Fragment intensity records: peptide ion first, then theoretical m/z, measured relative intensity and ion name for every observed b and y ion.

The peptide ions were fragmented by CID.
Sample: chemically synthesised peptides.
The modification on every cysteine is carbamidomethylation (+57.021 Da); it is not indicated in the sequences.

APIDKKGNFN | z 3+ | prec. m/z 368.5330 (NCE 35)
133.061 8 y1
169.097 11 b2
263.155 2 b5 2+
280.129 3 y2
282.181 3 b3
290.148 3 y5 2+
327.203 5 b6 2+
354.195 30 y6 2+
397.208 23 b4
411.709 5 y7 2+
412.735 5 b8 2+
451.194 9 y4
468.251 98 y8 2+
486.269 24 b9 2+
516.777 100 y9 2+

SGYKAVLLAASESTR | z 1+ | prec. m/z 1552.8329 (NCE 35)
492.241 4 y4
507.256 19 b5
579.273 13 y5
606.325 33 b6
650.310 17 y6
719.409 44 b7
721.348 27 y7
832.493 71 b8
834.432 19 y8
903.530 90 b9
947.516 34 y9
974.567 100 b10
1046.584 26 y10
1061.599 41 b11
1117.621 44 y11
1190.642 63 b12
1245.716 38 y12
1277.674 32 b13
1378.721 34 b14
1408.779 54 y13
1465.801 21 y14

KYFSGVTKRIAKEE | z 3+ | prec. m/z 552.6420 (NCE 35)
277.103 1 y2
292.166 1 b2
405.198 2 y3
456.253 1 b8 2+
487.785 2 y8 2+
526.266 2 b4
534.303 7 b9 2+
537.319 2 y9 2+
565.830 4 y10 2+
609.346 8 y11 2+
626.364 5 b11 2+
682.356 33 b6
690.411 12 b12 2+
745.420 4 y6
754.933 17 b13 2+
764.412 100 y13 2+
974.563 3 y8